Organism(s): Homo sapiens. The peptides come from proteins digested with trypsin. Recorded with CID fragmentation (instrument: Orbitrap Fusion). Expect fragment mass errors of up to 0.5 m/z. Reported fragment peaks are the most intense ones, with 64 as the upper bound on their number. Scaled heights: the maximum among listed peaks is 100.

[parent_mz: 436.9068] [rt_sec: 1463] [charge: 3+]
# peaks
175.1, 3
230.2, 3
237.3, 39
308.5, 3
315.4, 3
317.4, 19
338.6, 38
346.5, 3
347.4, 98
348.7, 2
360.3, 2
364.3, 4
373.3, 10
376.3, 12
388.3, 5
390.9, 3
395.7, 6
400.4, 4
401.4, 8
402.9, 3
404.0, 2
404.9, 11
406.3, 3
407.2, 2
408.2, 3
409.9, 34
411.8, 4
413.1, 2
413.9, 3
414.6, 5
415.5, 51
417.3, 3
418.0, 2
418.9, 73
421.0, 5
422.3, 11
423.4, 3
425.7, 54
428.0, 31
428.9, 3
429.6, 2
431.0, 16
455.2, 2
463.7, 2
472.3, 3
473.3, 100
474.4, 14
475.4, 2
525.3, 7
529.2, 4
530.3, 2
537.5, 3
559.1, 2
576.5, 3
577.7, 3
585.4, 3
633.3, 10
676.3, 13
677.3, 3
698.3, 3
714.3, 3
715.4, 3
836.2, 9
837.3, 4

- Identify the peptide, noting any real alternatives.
  [TMT6plex]-AIDM[Oxidation]C[Carbamidomethyl]PK[TMT6plex], 95%

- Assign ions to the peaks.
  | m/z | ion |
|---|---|
| 237.3 | y2++ |
| 317.4 | y3++ |
| 338.6 | b4++ |
| 376.3 | y1 |
| 409.9 | b5-H2O++ |
| 418.9 | b5++ |
| 431.0 | precursor-H2O+++ |
| 473.3 | y2 |
| 474.4 | y2 M+1 |
| 529.2 | b3 |
| 633.3 | y3 |
| 676.3 | b4 |
| 677.3 | b4 M+1 |
| 836.2 | b5 |
| 837.3 | b5 M+1 |

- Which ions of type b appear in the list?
  b3, b4 and b5.

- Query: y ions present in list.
  y1, y2 and y3.

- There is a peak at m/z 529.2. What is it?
  At m/z 529.2: b3, corresponding to the first 3 residues (AID), charge 1+.